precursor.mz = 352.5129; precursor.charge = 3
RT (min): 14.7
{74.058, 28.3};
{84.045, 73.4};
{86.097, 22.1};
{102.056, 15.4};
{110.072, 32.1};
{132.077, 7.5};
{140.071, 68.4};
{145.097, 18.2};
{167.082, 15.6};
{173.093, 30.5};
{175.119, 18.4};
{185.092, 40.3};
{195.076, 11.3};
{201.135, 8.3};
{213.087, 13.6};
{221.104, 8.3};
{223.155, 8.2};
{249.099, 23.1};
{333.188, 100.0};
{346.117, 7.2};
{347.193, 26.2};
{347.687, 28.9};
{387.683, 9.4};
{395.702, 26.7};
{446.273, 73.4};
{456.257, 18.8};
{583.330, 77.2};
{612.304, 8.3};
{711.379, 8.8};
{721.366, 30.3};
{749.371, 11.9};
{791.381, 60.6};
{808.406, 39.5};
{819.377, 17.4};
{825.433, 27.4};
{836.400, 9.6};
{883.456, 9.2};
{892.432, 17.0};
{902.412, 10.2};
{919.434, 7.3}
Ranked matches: {"ETNQHIGTR": "99%"}
Mods: none | Monoisotopic mass: 1054.5156 Da | Precursor error: +1.2 ppm | Share of listed intensity explained: 51% | Bonds covered: 5 of 8 | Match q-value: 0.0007 | Source protein: Ubiquitin carboxyl-terminal hydrolase 54 (USP54, Q70EL1) | Location: 1547-1555 | Protein's organism: Homo sapiens | Measured neutral mass: 1054.517 Da | Order not fixed by the main ion series: E1-T2, N3-Q4, G7-T8
Labelled peaks:
* 84.045 = immonium E-18
* 86.097 = immonium L/I
* 102.056 = a1
* 110.072 = immonium H
* 175.119 = y1
* 213.087 = b2-18
* 333.188 = y3
* 347.193 = y6-18^2
* 347.687 = y6-17^2
* 446.273 = y4
* 583.330 = y5
* 808.406 = y7-17
* 825.433 = y7

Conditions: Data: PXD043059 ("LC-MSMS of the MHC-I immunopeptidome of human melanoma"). The material is from Homo sapiens. Conditions of this sample: extract: MHC class I immunoprecipitated peptides. No protease digestion was performed before the peptides were measured. The spectra were recorded on orbitrap.